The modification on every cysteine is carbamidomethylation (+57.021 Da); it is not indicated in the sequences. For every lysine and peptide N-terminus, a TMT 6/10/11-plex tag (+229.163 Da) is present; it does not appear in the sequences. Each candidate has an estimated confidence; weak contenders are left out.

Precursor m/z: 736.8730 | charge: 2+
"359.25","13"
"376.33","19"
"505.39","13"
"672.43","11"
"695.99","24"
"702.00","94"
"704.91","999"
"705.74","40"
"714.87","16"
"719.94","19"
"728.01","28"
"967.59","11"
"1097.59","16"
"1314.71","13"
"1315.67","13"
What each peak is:
376.33,y(1)
505.39,y(2)
728.01,precursor-H2O++
Match: EMTETM(+15.99)EK
Certainty: 55%
Lower-ranked matches: EM(+15.99)TETMEK (35%)
The peaks do not settle the modification site.
Organism: Homo sapiens

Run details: Organism(s): Homo sapiens. Sample conditions: run type: fraction series; strain: Jurkat; material: cells; health: T-cell acute lymphoblastic leukemia cell line; time: 4 hours; tmt channels: vehicle (DMSO) x3, ALV1 1 µM, ALV2 1 µM; fraction: 18. The digesting enzyme was trypsin. Precursors were fragmented using CID; instrument: Orbitrap Fusion Lumos. MS2 resolution: low (0.5 m/z tolerance).